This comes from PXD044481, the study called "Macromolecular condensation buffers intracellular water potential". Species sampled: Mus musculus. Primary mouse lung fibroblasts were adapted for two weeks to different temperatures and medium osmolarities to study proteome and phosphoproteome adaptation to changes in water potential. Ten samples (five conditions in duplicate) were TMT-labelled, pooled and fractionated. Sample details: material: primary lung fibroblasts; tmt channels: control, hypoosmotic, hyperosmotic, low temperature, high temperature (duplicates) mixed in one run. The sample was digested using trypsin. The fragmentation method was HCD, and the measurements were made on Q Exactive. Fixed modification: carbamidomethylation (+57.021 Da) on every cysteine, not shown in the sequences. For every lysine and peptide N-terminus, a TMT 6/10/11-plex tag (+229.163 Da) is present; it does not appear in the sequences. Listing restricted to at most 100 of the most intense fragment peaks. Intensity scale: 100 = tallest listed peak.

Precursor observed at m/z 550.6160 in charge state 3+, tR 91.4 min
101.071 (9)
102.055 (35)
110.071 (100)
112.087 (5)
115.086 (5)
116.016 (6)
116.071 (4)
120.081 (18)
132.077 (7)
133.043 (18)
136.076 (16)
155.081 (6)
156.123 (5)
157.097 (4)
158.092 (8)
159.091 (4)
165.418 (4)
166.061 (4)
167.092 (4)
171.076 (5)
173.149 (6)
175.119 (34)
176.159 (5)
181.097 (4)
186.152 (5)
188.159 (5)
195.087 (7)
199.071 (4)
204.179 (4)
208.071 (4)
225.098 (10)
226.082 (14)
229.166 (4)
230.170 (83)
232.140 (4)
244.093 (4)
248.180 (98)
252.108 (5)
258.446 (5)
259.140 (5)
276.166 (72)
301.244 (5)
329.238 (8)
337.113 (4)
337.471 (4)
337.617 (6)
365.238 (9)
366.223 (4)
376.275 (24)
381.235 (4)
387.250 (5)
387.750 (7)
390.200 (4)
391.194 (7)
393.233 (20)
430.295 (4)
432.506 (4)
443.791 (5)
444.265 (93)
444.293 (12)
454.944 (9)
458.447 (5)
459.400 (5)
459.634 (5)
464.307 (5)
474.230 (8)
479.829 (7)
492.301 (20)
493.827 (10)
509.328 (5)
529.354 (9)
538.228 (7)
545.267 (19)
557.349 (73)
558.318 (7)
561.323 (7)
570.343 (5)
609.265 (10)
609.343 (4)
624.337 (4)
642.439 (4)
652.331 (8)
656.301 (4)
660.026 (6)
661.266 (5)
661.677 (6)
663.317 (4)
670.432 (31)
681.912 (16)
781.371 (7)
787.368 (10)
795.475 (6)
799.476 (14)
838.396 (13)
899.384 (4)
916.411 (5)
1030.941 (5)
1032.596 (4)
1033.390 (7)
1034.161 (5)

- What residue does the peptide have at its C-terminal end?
  Arginine, R.

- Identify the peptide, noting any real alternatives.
  VDILENQAM[Oxidation]DTR
Chance of being right: 0.99

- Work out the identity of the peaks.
  101.07 [imm Q] | 102.06 [imm E] | 112.09 [imm R-NH3] | 158.09 [y1-NH3] | 175.12 [y1] | 230.17 [cleaved tag] | 259.14 [y2-NH3] | 276.17 [y2] | 301.24 [a1] | 329.24 [b1] | 391.19 [y3] | 444.27 [b2] | 474.23 [y4-CH4SO] | 529.35 [a3] | 538.23 [y4] | 545.27 [y5-CH4SO] | 557.35 [b3] | 609.27 [y5] | 642.44 [a4] | 670.43 [b4] | 787.37 [y7-CH4SO] | 799.48 [b5] | 916.41 [y8-CH4SO]

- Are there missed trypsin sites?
  Missed sites: 0.

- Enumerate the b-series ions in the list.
  b1, b2, b3, b4 and b5.